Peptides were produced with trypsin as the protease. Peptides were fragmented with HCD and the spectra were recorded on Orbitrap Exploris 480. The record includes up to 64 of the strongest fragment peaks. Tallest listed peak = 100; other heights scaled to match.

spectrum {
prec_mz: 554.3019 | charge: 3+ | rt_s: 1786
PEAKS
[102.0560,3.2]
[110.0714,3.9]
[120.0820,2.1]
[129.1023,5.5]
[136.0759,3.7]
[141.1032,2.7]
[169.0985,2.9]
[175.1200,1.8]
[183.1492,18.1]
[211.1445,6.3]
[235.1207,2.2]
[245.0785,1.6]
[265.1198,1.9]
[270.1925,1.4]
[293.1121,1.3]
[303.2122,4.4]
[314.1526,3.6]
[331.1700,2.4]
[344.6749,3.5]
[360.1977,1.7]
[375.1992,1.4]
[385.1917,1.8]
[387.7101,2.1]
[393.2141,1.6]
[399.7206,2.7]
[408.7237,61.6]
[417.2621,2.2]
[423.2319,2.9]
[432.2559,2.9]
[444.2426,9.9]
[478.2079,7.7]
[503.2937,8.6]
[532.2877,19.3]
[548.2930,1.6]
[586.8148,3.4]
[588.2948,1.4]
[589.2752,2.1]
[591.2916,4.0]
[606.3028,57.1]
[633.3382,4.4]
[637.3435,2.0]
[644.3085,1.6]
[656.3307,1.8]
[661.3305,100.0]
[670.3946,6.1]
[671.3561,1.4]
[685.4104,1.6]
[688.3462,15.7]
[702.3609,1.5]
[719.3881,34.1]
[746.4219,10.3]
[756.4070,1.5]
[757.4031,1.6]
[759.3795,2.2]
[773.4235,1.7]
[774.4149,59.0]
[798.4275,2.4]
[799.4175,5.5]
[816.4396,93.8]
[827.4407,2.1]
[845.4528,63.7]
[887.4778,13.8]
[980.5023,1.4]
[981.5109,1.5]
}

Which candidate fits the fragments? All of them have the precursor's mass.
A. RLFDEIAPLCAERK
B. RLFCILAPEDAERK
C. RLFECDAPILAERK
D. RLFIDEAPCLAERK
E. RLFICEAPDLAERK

A, i.e. RLFDEIAPLCAERK. For the b and y ions, the match counts are 19 for A, 5 for B, 5 for C, 15 for D and 5 for E.

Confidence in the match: 99%
Ions assigned:
ion	m/z
b_5	661.3305
y_7	816.4396
b_7	845.4528
y_7²⁺	408.7237
b_6	774.4149
y_5	606.3028
y_6	719.3881
b_4	532.2877
int. PL-CO	183.1492
y_8	887.4778
a_6	746.4219
y_8²⁺	444.2426
y_4	503.2937
int. PL	211.1445
y_7-NH3	799.4175
y_1-H2O	129.1023
a_5	633.3382
y_2	303.2122
int. PLC	314.1526
immonium E	102.0560
y_3	432.2559
int. AP	169.0985
b_7²⁺	423.2319
y_7-H2O²⁺	399.7206
int. AP-CO	141.1032
y_7-H2O	798.4275
b_5²⁺	331.1700
b_3	417.2621
immonium F	120.0820
b_6²⁺	387.7101
y_5-NH3	589.2752
b_7-H2O	827.4407
int. APLC	385.1917
y_6²⁺	360.1977
int. DE	245.0785
b_5-NH3	644.3085
p-H2O³⁺	548.2930
y_6-NH3	702.3609
b_6-H2O	756.4070
b_2	270.1925
y_5-H2O	588.2948